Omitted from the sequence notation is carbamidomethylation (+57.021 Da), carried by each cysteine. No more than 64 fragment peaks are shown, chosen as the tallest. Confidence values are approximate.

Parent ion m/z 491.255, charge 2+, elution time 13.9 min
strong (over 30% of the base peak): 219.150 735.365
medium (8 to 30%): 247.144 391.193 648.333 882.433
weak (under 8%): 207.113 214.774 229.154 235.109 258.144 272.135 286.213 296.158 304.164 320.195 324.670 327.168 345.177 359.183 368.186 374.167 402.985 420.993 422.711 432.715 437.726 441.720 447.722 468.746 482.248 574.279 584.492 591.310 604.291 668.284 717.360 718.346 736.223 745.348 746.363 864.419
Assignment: VFSGK[Lactyl]SER
Estimated confidence: very likely, 90%
Modified residues: lactylation on K5; Calculated mass: 980.4927 Da; Bonds covered: 6 of 7; Measured neutral mass: 980.495 Da; Order taken from the database: E7-R8
Explained peaks: 304.164: y2 | 648.333: y5 | 324.670: y5++ | 735.365: y6 | 368.186: y6++ | 882.433: y7 | 441.720: y7++ | 247.144: b2 | 391.193: b4 | 591.310: b5 | 296.158: b5++ | 374.167: y3-NH3 | 717.360: y6-H2O | 359.183: y6-H2O++ | 864.419: y7-H2O | 432.715: y7-H2O++ | 219.150: a2 | 482.248: prec-H2O++ | 207.113: int FS-CO | 235.109: int FS | 258.144: int GK[Lactyl] | 327.168: int SGK[Lactyl]-H2O | 345.177: int SGK[Lactyl]

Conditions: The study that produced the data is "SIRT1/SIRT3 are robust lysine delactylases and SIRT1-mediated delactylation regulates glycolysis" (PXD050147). Sample organism: Homo sapiens. Recorded for this sample: strain: HepG2; material: cells; health: hepatoblastoma; genotype: wild type; extract: lysine lactylation peptide enrichment (pan anti-Kla). The peptides come from proteins digested with trypsin. MS instrument: Q Exactive HF | fragmentation: HCD.